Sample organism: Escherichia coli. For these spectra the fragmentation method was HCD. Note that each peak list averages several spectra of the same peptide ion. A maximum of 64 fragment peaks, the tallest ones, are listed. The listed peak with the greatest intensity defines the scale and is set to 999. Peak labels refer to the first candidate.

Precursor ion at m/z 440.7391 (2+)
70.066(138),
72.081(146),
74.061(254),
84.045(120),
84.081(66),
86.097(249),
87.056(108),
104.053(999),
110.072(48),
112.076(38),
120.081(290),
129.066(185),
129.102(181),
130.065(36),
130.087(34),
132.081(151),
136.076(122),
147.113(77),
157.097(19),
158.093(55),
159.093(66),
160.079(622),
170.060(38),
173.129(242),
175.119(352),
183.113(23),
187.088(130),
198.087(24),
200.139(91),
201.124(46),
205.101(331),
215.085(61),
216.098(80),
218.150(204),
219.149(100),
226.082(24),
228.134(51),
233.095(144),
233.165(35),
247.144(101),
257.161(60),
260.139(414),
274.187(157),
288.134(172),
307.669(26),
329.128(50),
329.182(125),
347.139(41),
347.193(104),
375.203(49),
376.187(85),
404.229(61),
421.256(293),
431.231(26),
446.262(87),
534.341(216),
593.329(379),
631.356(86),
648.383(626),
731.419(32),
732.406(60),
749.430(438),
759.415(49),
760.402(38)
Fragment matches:
y1+ +R	175.119
y2+ +V	274.187
y3+ +F	421.256
y4+ +L	534.341
y5+ +N	648.383
y6+ +T	749.430
b2+ +MT	233.095
b3+ +N	347.139
y1-NH3+	158.093
y2-NH3+	257.161
y3-NH3+	404.229
y5-NH3+	631.356
y6-H2O+	731.419
y6-NH3+	732.406
b2-H2O+	215.085
b3-H2O+	329.128
a2+	205.101
internal TN-H2O	198.087
internal NL-CO	200.139
internal TN	216.098
internal FV-CO	219.149
internal NL	228.134
internal FV	247.144
internal TNL	329.182
internal NLF	375.203
Imm-V	72.081
Imm-T	74.061
Imm-L/I	86.097
Imm-N	87.056
Imm-M	104.053
Imm-F	120.081
Peptide call: MTNLFVR
Estimated probability: 0.99
Elemental formula: C39H65N11O10S
Backbone bonds with an ion: 6 of 6
Protein: PTS system galactitol-specific EIIA component (gatA, P69828)
Residues: 1-7
Species: Escherichia coli
Residues the ladder does not order: none